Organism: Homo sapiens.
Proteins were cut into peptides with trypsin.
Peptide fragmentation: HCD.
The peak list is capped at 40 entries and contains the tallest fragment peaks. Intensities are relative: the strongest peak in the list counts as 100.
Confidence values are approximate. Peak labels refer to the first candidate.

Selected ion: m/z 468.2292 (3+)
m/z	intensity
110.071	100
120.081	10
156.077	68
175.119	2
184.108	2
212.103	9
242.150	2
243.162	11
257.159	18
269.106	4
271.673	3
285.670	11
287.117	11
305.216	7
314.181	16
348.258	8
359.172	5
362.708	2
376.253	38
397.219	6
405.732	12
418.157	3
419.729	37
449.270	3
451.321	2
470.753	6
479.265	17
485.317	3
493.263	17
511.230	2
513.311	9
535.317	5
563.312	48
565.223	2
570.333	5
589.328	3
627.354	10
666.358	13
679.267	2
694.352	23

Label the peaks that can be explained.
156.077 y1 +H, 287.117 y2 +M, 418.157 y3 +M, 565.223 y4 +F, 679.267 y5 +N, 376.253 b1 +(+304.21)-A, 513.311 b2 +H, 257.159 b2++, 570.333 b3 +G, 285.670 b3++, 627.354 b4 +G, 314.181 b4++, 362.708 b5++ +P, 419.729 b6++ +N, 493.263 b7++ +F, 269.106 y2-H2O, 348.258 a1, 485.317 a2, 184.108 internal-PN-CO, 212.103 internal-PN, 359.172 internal-PNF, 110.071 immonium H, 120.081 immonium F, 305.216 tag ion

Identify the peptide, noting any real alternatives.
(+304.21)-AHGGPNFMMH (very high)

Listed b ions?
b1, b2, b3, b4, b5, b6 and b7.

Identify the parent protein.
CCR4-NOT transcription complex subunit 1 (CNOT1, A5YKK6), residues 1824 to 1833.

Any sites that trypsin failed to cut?
No missed cleavages.